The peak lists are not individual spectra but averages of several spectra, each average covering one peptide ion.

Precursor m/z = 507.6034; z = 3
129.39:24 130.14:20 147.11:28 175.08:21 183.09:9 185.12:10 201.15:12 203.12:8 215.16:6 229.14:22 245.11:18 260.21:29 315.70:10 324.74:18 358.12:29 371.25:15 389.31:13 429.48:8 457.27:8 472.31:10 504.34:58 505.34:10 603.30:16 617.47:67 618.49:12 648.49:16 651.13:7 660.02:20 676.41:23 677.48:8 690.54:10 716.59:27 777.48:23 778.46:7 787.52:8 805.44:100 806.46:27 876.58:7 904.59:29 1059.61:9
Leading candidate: DSLRGFEVIDEIK - 0.99
PTMs: none
Formula: C67H109N17O23
Monoisotopic mass: 1519.7882 Da
Backbone bonds with an ion: 10 of 12
Stretches of unproven order: D1-S2, G5-F6
Fragment annotation:
805.44,b7
617.47,y5
504.34,y4
904.59,b8
260.21,y2
147.11,y1
716.59,y6
806.46,b7 isotope
676.41,b6
175.08,a2
130.14,y1-NH3
660.02,y11 2+
603.30,y10 2+
371.25,y3-H2O
389.31,y3
618.49,y5 isotope
472.31,b4
185.12,b2-H2O
505.34,y4 isotope
203.12,b2
677.48,b6 isotope
876.58,a8
651.13,y11-H2O 2+

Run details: Sample species: Zea mays. Fragmentation was carried out by HCD. MS2 resolution: low (0.5 m/z tolerance).